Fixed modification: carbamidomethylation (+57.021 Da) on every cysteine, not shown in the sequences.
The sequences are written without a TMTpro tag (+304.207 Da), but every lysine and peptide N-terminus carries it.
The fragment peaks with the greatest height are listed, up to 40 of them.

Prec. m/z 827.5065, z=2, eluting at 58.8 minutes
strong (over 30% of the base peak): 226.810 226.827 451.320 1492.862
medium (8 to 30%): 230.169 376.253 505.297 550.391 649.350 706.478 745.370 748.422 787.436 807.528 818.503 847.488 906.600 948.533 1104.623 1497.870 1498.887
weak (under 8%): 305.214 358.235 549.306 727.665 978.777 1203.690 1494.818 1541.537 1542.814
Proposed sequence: AEGSVVTGVVK (prob. 0.99)
Mods: only the fixed ones
Elemental formula: C61[13C]14H130N14[15N]4O22
Mass error: +1.6 ppm
Intensity explained: 43%
Backbone bonds with an ion: 8 of 10
Order taken from the database: G3-S4, G8-V9
Annotation: 305.214 -> cleaved tag | 376.253 -> b1 | 451.320 -> y1 | 505.297 -> b2 | 550.391 -> y2 | 649.350 -> b4 | 706.478 -> y4 | 748.422 -> b5 | 807.528 -> y5 | 818.503 -> precursor-18^2 | 847.488 -> b6 | 906.600 -> y6 | 948.533 -> b7 | 1104.623 -> b9 | 1203.690 -> b10

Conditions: The sample was digested using trypsin. Data were collected on Orbitrap Fusion Lumos.